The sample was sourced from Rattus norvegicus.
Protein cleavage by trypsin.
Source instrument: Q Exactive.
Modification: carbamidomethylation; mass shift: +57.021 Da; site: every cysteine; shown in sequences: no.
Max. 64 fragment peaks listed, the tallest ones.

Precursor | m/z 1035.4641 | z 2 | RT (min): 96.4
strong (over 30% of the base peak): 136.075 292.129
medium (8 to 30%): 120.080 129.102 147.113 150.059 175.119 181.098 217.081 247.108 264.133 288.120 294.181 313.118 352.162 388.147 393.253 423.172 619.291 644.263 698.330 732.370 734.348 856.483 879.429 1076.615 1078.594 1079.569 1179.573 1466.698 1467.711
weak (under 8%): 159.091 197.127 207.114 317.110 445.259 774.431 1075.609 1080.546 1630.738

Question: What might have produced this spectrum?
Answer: SEAPPHIFSISDNAYQYM
Estimated confidence: 99%

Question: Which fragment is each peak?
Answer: immonium F at 120.08; immonium Y at 136.08; y(1) at 150.06; b(2) at 217.08; int. YQ-28 at 264.13; b(3) at 288.12; int. YQ at 292.13; y(2) at 313.12; int. SDN at 317.11; int. SDNA at 388.15; y(3)-18 at 423.17; int. PPHI at 445.26; b(6) at 619.29; b(13)^2+ at 698.33; b(7) at 732.37; b(8) at 879.43; b(10) at 1079.57; b(14) at 1466.70; b(14) isotope at 1467.71